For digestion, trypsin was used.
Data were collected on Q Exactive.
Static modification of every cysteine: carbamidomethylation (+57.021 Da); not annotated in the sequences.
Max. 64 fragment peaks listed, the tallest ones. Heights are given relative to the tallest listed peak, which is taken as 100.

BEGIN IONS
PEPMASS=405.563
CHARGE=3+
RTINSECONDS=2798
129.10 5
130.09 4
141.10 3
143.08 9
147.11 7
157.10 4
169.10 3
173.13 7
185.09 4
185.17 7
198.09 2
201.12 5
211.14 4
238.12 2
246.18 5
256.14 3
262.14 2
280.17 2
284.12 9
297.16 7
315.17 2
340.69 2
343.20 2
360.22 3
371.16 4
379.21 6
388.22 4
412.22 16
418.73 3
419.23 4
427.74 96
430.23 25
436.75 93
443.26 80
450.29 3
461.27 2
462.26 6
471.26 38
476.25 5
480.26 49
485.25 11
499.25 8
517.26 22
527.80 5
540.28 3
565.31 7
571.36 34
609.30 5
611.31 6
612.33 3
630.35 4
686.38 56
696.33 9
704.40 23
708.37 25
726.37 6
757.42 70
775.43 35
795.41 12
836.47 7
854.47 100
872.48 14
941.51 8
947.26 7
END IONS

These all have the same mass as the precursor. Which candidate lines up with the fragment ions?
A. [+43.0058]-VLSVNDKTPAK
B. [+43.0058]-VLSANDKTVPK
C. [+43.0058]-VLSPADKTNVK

Answer: C
The number of matched b and y ions is 6 for A, 6 for B and 13 for C.

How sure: fairly confident, 90%
Peak assignments: y1-H2O = 129.10; y1-NH3 = 130.09; internal PA-CO = 141.10; b1 = 143.08; y1 = 147.11; internal SP-CO = 157.10; internal PA = 169.10; internal LS-CO = 173.13; internal SP = 185.09; internal LS = 201.12; y2 = 246.18; internal PAD = 284.12; internal ADK = 315.17; b3 = 343.20; y3 = 360.22; internal SPAD = 371.16; y7-H2O(2+) = 379.21; y7(2+) = 388.22; internal PADK = 412.22; b8-H2O(2+) = 419.23; y8-H2O(2+) = 427.74; y8(2+) = 436.75; y4-H2O = 443.26; y4 = 461.27; y9-H2O(2+) = 471.26; b9-H2O(2+) = 476.25; y9(2+) = 480.26; b9(2+) = 485.25; y10-H2O(2+) = 527.80; y5-H2O = 571.36; y6-H2O = 686.38; y6 = 704.40; y7-H2O = 757.42; y7 = 775.43; y8-H2O = 854.47; y8 = 872.48; y9-H2O = 941.51